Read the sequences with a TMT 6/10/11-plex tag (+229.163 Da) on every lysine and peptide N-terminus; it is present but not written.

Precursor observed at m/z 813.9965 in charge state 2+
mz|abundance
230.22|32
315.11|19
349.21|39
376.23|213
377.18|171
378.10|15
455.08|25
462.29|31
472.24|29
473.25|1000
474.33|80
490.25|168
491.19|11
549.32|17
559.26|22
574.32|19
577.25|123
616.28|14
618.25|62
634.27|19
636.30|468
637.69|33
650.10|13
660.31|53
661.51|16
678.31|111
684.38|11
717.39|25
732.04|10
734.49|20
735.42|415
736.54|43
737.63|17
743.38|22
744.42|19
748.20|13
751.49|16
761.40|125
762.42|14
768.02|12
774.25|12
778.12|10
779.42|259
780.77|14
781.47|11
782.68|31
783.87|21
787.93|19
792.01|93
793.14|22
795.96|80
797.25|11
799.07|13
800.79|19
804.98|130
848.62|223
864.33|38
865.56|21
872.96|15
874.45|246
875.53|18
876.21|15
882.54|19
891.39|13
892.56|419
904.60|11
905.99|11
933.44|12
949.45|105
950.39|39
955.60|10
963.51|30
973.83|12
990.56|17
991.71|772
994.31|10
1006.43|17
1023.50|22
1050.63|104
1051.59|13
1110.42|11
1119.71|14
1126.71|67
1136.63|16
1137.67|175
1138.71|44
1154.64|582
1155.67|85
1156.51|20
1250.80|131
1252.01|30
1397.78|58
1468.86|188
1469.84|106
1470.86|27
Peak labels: 376.23: y_1, 473.25: y_2, 636.30: y_3, 735.42: y_4, 848.62: y_5, 949.45: y_6, 1050.63: y_7, 1137.67: y_8, 1250.80: y_9, 377.18: b_1, 490.25: b_2, 577.25: b_3, 678.31: b_4, 779.42: b_5, 892.56: b_6, 991.71: b_7, 1154.64: b_8, 618.25: y_3-18, 717.39: y_4-18, 472.24: b_2-18, 559.26: b_3-18, 660.31: b_4-18, 761.40: b_5-18, 874.45: b_6-18, 349.21: a_1, 462.29: a_2, 963.51: a_7, 1126.71: a_8, 804.98: parent-18^2, 378.10: b_1 13C, 474.33: y_2 13C, 491.19: b_2 13C, 736.54: y_4 13C, 762.42: b_5-18 13C, 875.53: b_6-18 13C, 950.39: y_6 13C, 1051.59: y_7 13C, 1138.71: y_8 13C, 1155.67: b_8 13C
Call: FLSTTIVYPK
Confidence in the match: very high, 99%
Modifications: only the fixed ones | Elemental formula: C73[13C]8H129N13[15N]2O19 | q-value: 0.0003 | Order taken from the database: none

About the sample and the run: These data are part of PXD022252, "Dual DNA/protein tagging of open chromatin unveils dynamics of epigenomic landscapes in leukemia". Sample: Homo sapiens. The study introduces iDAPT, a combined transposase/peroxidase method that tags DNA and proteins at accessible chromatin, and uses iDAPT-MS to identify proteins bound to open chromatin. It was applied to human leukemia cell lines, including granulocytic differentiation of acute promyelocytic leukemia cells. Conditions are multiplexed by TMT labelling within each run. Sample details: material: nuclear lysate; extract: streptavidin enrichment of biotin-tagged chromatin proteins. The protein sample was treated with trypsin for digestion. Run on LTQ Orbitrap, fragmented with CID. Fragments were measured at unit resolution, so match them within 0.5 m/z.